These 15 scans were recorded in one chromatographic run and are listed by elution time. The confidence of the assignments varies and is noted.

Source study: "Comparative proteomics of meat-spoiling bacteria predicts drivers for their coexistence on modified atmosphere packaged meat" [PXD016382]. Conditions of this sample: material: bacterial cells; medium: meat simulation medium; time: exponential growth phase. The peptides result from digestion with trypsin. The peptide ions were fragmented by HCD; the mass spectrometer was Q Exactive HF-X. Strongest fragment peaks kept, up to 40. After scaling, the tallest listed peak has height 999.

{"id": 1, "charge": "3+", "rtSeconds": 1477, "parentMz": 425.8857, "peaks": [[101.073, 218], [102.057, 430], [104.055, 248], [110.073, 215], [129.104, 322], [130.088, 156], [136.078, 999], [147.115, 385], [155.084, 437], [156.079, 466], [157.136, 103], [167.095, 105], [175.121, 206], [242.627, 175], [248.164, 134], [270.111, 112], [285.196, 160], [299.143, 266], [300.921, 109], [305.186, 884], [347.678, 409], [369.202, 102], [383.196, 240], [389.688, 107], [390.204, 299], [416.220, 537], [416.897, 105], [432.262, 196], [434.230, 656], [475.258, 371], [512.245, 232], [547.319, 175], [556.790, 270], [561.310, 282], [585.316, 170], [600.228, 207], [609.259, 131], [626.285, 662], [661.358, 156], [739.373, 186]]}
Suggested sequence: YYVAH(+57.02)QANPR
How sure: likely
Assigned peaks: 101.073: imm Q, 110.073: imm H, 136.078: imm Y, 175.121: y1, 299.143: a2, 390.204: y6^2+, 475.258: y8^2+, 556.790: y9^2+, 585.316: y5

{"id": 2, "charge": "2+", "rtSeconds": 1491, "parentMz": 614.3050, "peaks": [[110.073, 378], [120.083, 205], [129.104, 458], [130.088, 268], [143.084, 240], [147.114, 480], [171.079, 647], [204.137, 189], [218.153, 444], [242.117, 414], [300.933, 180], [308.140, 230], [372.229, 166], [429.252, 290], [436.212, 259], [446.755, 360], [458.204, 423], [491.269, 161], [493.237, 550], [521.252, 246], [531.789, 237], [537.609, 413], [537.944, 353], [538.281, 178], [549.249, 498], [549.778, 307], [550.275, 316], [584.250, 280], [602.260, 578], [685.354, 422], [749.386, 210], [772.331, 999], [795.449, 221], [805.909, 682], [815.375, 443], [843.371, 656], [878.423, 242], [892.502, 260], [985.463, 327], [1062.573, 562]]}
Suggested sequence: GAIGGHQDAAMAK picked at isotope +1
How sure: probable
PTMs: none
Assigned peaks: 110.073: imm H, 129.104: y1-H2O, 130.088: y1-NH3, 147.114: y1, 218.153: y2, 436.212: y8^2+, 491.269: y5, 493.237: y10^2+, 549.778: y11^2+, 550.275: y11^2+ 13C, 878.423: b10, 985.463: y10

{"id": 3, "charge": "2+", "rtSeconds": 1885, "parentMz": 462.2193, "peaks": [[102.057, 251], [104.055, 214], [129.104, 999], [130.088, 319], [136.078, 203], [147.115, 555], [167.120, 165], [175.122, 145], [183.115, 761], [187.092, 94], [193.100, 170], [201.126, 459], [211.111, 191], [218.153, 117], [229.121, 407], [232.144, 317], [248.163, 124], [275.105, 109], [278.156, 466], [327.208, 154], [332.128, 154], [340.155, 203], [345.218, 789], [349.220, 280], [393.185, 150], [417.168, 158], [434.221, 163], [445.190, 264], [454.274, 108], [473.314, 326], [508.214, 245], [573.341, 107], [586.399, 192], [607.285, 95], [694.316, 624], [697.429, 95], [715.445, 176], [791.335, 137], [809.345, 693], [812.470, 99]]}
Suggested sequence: IDSVDDMK picked at isotope +1
How sure: confident
PTMs: none
From protein: pyridoxal kinase (C122C_1204, A0A9Q3SY40)
Assigned peaks: 104.055: imm M, 129.104: y1-H2O, 130.088: y1-NH3, 147.115: y1, 201.126: a2, 211.111: b2-H2O, 229.121: b2, 278.156: y2, 393.185: y3, 417.168: internal-DSVD, 508.214: y4, 607.285: y5, 694.316: y6, 791.335: y7-H2O, 809.345: y7

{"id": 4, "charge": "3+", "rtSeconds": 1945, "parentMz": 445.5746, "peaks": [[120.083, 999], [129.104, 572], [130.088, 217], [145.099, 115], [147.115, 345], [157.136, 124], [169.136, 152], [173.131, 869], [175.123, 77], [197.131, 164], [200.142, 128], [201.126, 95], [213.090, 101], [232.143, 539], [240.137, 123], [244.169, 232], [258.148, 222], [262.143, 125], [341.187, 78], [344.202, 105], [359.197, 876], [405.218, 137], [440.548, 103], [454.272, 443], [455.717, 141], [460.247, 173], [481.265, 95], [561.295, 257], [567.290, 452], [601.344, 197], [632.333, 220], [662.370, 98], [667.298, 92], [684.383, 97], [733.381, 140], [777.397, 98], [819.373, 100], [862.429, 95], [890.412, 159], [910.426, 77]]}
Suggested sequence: SLGDTYRPEAPK picked at isotope +1
How sure: likely
Assigned peaks: 129.104: y1-H2O, 130.088: y1-NH3, 147.115: y1, 173.131: a2, 201.126: b2, 240.137: b3-H2O, 244.169: y2, 258.148: b3, 481.265: y8^2+, 567.290: y10^2+

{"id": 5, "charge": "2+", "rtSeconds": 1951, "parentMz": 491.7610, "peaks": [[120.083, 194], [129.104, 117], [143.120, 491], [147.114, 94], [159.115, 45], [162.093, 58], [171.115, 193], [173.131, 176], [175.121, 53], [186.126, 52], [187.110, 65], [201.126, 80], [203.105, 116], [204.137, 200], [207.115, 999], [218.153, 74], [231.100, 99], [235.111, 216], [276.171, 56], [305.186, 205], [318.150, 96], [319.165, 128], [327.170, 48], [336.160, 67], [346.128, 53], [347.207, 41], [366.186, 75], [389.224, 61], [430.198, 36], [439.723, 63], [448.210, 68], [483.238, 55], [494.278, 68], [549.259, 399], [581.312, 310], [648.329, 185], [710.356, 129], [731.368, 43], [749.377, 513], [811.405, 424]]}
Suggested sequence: AVTESFATR picked at isotope +1
How sure: confident
PTMs: none
Assigned peaks: 120.083: imm F, 143.120: a2, 171.115: b2, 175.121: y1, 276.171: y2, 347.207: y3, 494.278: y4, 581.312: y5, 710.356: y6, 811.405: y7

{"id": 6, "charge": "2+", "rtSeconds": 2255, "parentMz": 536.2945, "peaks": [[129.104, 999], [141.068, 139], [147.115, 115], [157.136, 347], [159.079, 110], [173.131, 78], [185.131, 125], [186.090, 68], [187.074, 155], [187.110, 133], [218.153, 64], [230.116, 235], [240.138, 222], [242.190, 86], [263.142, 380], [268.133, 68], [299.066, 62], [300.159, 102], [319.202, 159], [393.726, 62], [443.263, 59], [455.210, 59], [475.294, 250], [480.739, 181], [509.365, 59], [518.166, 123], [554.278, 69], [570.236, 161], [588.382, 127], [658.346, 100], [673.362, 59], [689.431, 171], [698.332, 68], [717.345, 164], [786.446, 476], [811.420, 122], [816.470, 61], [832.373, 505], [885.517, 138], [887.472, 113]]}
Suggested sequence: ADVD(-18.01)TLGVTAK
How sure: probable
PTMs: dehydration on D4
Precursor mass error: +12.7 ppm
Assigned peaks: 129.104: y1-H2O, 147.115: y1, 159.079: a2, 187.074: b2, 218.153: y2, 268.133: b3-H2O, 319.202: y3, 393.726: y8^2+, 443.263: y9^2+, 475.294: y5, 588.382: y6, 689.431: y7, 786.446: y8, 885.517: y9

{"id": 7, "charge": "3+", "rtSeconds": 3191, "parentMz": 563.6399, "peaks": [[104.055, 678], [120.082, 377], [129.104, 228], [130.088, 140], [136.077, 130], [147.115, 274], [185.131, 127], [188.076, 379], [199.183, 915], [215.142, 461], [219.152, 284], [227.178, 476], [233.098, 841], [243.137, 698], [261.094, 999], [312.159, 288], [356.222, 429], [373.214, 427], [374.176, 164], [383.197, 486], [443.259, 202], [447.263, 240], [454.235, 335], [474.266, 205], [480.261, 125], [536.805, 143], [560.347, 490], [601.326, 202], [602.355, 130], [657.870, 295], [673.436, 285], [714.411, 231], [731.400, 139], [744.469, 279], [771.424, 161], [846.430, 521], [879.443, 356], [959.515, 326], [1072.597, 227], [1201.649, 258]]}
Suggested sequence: MEIIELIDEKTPEK picked at isotope +1
How sure: confident
PTMs: none
Assigned peaks: 104.055: imm M, 129.104: y1-H2O, 130.088: y1-NH3, 147.115: y1, 199.183: internal-II-CO, 215.142: internal-EI-CO, 227.178: internal-II, 233.098: a2, 243.137: internal-EI, 261.094: b2, 356.222: internal-EII, 373.214: y3, 374.176: b3, 474.266: y4, 480.261: y8^2+, 536.805: y9^2+, 601.326: y10^2+, 602.355: y5, 657.870: y11^2+, 714.411: y12^2+, 731.400: y6, 846.430: y7, 959.515: y8, 1072.597: y9, 1201.649: y10

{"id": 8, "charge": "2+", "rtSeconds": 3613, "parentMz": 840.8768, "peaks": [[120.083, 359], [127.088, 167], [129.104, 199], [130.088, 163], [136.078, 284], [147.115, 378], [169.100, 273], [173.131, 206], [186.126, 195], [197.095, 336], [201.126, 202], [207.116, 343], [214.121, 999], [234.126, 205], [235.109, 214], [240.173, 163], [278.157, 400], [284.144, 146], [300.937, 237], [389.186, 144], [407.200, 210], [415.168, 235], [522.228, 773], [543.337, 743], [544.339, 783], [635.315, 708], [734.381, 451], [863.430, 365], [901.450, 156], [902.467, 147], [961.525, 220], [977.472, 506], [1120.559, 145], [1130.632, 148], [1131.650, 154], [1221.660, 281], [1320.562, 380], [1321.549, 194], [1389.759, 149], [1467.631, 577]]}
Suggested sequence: VNFN(-17.03)DMNEVIDEMK
How sure: likely
Assigned peaks: 120.083: imm F, 129.104: y1-H2O, 130.088: y1-NH3, 147.115: y1, 186.126: a2, 197.095: b2-NH3, 214.121: b2, 278.157: y2, 407.200: y3, 522.228: y4, 635.315: y5, 734.381: y6, 863.430: y7, 977.472: y8, 1320.562: y11, 1467.631: y12

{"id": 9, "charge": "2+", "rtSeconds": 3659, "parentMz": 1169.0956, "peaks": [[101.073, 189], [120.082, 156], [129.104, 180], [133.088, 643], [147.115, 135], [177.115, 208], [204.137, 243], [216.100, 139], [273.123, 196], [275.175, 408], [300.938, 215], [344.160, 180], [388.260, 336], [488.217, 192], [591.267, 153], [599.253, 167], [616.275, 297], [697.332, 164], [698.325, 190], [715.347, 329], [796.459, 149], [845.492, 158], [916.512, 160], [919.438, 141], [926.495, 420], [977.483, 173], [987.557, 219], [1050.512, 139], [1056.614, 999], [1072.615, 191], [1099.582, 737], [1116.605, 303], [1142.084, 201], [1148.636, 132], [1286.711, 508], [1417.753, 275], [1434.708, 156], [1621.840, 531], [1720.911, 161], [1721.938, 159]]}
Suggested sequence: SGQSQQVGFMGIEAAENTLLAGK picked at isotope +1
How sure: confident
PTMs: none
Assigned peaks: 101.073: imm Q, 120.082: imm F, 129.104: y1-H2O, 147.115: y1, 204.137: y2, 216.100: internal-QS, 273.123: b3, 275.175: y3, 344.160: internal-QSQ, 388.260: y4, 488.217: b5, 599.253: b6-NH3, 616.275: b6, 697.332: b7-H2O, 698.325: b7-NH3, 715.347: b7, 919.438: b9, 987.557: y10, 1099.582: y11-NH3, 1116.605: y11, 1286.711: y13, 1417.753: y14, 1621.840: y16, 1720.911: y17

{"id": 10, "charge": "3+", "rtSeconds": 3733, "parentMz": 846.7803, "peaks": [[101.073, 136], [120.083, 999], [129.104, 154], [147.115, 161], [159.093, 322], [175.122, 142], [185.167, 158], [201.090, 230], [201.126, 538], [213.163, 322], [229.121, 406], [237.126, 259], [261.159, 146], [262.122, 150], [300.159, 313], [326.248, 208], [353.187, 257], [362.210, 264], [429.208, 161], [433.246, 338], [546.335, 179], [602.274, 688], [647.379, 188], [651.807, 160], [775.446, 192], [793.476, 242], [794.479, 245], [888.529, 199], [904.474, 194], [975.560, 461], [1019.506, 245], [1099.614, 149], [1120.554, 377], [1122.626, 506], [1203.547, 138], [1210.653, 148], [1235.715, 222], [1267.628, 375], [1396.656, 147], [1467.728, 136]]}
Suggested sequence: WSDGKDVTAQDVLFSLQTLATNK picked at isotope +1
How sure: confident
PTMs: none
Assigned peaks: 101.073: imm Q, 120.083: imm F, 129.104: y1-H2O, 147.115: y1, 159.093: imm W, 185.167: internal-VL-CO, 201.126: internal-VT, 213.163: internal-VL, 261.159: y2, 362.210: y3, 433.246: y4, 546.335: y5, 602.274: b11^2+, 647.379: y6, 651.807: b12^2+, 775.446: y7, 888.529: y8, 975.560: y9, 1122.626: y10, 1203.547: b11, 1235.715: y11

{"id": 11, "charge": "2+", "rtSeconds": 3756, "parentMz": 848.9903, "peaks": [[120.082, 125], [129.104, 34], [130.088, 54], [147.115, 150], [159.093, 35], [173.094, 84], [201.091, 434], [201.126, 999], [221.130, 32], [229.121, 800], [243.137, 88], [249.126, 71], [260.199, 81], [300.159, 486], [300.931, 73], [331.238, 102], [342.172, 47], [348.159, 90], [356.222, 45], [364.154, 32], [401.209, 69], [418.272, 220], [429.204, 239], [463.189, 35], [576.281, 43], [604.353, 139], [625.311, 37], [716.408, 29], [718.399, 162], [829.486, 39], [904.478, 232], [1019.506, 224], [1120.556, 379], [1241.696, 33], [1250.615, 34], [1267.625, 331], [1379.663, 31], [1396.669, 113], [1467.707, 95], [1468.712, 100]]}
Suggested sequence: no peptide assigned

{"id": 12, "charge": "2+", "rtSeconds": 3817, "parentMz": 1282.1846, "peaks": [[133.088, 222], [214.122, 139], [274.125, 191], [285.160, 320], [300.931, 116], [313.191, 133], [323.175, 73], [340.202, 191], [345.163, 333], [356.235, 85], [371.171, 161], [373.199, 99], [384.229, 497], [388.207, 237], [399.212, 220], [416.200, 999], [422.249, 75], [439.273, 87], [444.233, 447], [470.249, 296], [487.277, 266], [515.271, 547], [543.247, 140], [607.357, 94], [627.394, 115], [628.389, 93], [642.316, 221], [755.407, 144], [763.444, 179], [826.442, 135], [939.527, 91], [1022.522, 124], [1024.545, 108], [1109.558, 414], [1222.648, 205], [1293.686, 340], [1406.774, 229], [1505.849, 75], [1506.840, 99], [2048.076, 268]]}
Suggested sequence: MAAAAVPASDTAVIAISSGDGVAELFK picked at isotope +1
How sure: probable
PTMs: none
Assigned peaks: 214.122: internal-AAA, 274.125: b3, 285.160: internal-AAAA, 313.191: internal-AAAV, 345.163: b4, 388.207: a5, 416.200: b5, 487.277: a6, 515.271: b6, 543.247: internal-PASDTA, 607.357: y5, 763.444: y7, 1022.522: y10, 1024.545: y21^2+, 1109.558: y11, 1222.648: y12, 1293.686: y13, 1406.774: y14, 1505.849: y15, 1506.840: y15 13C, 2048.076: y21

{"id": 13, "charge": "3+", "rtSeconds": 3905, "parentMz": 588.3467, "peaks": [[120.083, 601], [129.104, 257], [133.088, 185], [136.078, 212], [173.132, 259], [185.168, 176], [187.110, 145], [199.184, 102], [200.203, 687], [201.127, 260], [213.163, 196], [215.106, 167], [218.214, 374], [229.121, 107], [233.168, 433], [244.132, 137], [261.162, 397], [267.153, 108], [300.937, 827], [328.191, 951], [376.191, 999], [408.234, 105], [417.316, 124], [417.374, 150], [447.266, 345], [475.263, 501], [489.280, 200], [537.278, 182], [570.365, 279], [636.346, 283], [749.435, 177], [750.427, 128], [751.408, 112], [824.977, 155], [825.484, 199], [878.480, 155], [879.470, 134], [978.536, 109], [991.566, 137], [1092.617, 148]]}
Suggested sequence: ISIDKLTLELVENFK picked at isotope +1
How sure: unlikely
Assigned peaks: 120.083: imm F, 173.132: a2, 201.127: b2, 636.346: y5, 824.977: y14^2+, 825.484: y14^2+ 13C, 991.566: y8

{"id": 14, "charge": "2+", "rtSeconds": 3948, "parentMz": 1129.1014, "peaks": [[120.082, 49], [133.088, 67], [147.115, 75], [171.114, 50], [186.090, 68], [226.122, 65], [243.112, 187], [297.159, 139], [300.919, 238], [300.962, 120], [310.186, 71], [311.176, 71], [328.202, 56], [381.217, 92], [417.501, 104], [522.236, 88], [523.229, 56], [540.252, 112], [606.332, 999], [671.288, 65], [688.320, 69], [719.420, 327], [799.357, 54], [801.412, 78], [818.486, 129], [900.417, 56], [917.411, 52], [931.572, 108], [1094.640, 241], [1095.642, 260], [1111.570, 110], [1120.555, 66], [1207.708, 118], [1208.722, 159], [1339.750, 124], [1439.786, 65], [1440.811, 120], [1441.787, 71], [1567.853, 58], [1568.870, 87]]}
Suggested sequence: ANGLSNMQTMIYIVLPQAYK picked at isotope +2
How sure: confident
PTMs: none
From protein: Amino acid ABC transporter permease (C122C_1640, A0A9Q3SVM0)
Assigned peaks: 147.115: y1, 171.114: internal-GL, 186.090: b2, 226.122: internal-PQ, 243.112: b3, 297.159: internal-PQA, 310.186: y2, 381.217: y3, 540.252: b6-NH3, 606.332: y5, 671.288: b7-NH3, 688.320: b7, 719.420: y6, 799.357: b8-NH3, 818.486: y7, 917.411: b9, 931.572: y8, 1094.640: y9, 1095.642: y9 13C, 1207.708: y10, 1439.786: y12, 1567.853: y13

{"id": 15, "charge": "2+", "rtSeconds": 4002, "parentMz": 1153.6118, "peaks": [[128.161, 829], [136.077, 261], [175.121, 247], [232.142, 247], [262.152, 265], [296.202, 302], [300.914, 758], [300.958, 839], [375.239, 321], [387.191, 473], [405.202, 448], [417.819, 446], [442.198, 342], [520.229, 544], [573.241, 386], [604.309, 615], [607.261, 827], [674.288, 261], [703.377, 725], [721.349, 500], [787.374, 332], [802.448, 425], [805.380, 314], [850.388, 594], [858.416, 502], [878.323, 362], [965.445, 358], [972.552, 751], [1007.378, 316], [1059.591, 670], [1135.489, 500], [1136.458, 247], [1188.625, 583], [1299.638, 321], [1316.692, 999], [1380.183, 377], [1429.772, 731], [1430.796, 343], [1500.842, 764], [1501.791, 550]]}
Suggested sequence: TATDAMTLALQESGLVVNDLSR picked at isotope +1
How sure: confident
PTMs: none
From protein: NH(3)-dependent NAD(+) synthetase (nadE, A0A9Q3XSL6)
Assigned peaks: 175.121: y1, 262.152: y2, 375.239: y3, 387.191: internal-ESGL, 442.198: b5-H2O, 573.241: b6-H2O, 604.309: y5, 674.288: b7-H2O, 703.377: y6, 787.374: b8-H2O, 802.448: y7, 805.380: b8, 858.416: b9-H2O, 972.552: y9, 1059.591: y10, 1188.625: y11, 1316.692: y12, 1429.772: y13